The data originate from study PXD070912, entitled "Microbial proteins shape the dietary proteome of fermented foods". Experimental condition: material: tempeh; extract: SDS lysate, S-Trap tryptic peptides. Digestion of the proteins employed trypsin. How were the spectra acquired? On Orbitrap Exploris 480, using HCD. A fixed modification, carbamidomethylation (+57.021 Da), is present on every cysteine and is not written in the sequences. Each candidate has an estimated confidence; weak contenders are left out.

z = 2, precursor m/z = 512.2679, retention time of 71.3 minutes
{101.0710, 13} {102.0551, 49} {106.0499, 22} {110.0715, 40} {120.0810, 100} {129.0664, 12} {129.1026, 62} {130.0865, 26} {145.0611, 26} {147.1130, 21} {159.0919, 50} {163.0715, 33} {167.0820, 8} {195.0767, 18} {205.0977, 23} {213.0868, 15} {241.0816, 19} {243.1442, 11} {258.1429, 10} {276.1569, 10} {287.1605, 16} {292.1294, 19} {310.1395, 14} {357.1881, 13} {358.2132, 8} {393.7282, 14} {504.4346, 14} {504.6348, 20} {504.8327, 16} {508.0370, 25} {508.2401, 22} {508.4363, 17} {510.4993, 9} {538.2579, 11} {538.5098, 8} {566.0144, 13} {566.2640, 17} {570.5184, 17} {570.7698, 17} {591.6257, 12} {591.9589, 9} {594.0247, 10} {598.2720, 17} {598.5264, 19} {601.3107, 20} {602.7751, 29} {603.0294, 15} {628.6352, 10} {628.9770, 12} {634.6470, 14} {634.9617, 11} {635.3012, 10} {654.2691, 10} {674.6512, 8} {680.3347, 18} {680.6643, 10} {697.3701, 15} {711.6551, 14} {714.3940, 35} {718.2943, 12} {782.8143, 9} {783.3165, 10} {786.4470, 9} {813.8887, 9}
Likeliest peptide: NKNPFLFGS
Estimated probability: 99%
Modifications: none
Theoretical neutral mass: 1022.5185 Da
Precursor error: +2.7 ppm
Backbone bonds with an ion: 6 of 8
Measured neutral mass: 1022.521 Da
Cleavage: one end was not made by the enzyme
Order not fixed by the main ion series: N1-K2, P4-F5
Peak identities:
y(1): 106.0499
immonium F: 120.0810
y(2)-H2O: 145.0611
y(2): 163.0715
b(2): 243.1442
y(3)-H2O: 292.1294
y(3): 310.1395
b(3): 357.1881
PFL internal: 358.2132
b(5): 601.3107
b(6)-NH3: 697.3701
b(6): 714.3940